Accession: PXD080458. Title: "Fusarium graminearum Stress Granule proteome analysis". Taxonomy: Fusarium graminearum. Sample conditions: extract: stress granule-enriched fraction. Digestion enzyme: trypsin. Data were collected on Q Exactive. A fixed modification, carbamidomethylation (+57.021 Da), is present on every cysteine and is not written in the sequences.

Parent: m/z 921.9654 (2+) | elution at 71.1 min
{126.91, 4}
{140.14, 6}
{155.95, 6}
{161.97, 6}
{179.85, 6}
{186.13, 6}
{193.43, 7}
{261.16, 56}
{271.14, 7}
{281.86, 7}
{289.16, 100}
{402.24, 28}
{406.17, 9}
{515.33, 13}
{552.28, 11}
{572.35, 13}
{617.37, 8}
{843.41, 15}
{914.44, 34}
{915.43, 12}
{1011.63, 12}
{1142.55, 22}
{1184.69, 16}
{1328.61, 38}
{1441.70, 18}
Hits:
#1 (ac)-VFILGEEVAQYNGAYK (0.85)
Mods: acetylation on the N-terminus | Calculated mass: 1841.9200 Da | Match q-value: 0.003 | Residues the ladder does not order: V1-F2, E7-V8, Q10-Y11, N12-K16
Peak annotations: a2 at 261.16 | b2-H2O at 271.14 | b2 at 289.16 | b3 at 402.24 | QYN internal at 406.17 | b4 at 515.33 | y5 at 552.28 | b5 at 572.35 | y7 at 843.41 | y8 at 914.44 | y10 at 1142.55 | y12 at 1328.61 | y13 at 1441.70